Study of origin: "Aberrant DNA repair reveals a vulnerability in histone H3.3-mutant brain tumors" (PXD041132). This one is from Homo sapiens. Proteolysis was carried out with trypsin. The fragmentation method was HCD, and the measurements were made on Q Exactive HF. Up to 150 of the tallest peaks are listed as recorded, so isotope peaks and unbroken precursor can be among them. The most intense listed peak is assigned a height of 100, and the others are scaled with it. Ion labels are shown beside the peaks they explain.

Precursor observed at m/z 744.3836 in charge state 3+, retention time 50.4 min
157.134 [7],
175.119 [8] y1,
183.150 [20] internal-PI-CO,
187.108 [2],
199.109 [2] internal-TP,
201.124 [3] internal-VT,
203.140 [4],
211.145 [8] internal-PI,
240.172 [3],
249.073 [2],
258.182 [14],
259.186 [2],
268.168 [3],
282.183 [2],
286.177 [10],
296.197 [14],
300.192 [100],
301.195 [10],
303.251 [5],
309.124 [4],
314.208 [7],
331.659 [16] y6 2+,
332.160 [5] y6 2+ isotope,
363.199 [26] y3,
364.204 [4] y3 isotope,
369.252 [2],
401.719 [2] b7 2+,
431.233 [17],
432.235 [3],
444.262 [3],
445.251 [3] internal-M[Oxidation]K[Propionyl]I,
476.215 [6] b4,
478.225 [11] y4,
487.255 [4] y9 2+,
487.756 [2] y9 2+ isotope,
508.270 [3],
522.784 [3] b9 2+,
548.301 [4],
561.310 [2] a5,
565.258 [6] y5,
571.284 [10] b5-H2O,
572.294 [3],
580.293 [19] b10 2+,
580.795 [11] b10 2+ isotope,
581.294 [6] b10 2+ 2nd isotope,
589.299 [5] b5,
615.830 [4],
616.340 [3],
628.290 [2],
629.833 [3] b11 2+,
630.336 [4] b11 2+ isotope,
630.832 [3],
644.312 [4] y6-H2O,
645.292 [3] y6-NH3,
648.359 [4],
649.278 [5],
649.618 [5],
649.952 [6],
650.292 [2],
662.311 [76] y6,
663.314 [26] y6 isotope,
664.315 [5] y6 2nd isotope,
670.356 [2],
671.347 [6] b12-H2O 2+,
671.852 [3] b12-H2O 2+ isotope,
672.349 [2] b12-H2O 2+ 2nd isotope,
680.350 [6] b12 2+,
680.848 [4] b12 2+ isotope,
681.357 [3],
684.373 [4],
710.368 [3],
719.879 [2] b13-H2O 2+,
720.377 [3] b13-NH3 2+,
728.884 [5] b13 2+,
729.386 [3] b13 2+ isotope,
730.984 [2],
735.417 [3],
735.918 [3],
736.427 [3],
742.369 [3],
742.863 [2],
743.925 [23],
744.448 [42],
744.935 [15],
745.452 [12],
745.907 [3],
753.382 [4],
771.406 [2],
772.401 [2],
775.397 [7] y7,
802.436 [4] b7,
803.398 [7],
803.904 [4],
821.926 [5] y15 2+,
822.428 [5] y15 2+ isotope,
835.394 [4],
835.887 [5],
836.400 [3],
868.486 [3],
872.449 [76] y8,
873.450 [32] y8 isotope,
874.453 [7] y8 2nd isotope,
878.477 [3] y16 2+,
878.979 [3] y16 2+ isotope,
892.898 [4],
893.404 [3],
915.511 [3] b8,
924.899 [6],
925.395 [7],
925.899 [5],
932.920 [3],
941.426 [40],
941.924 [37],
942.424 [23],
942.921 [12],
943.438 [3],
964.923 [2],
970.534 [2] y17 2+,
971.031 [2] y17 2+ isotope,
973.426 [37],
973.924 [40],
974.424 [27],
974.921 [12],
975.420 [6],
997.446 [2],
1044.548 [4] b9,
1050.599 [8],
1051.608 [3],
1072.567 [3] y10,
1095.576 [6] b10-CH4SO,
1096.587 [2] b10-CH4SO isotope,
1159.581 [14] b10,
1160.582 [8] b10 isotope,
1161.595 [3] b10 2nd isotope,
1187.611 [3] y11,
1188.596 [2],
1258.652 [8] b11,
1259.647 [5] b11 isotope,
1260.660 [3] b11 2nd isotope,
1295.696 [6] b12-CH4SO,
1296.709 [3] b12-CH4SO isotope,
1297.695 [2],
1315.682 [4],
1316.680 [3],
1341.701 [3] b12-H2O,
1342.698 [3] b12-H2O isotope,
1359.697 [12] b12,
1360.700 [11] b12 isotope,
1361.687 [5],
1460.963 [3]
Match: SGM[Oxidation]K[Propionyl]IGRIEDVTPIPSDSTR, moderate, 80% or other, very low, 20%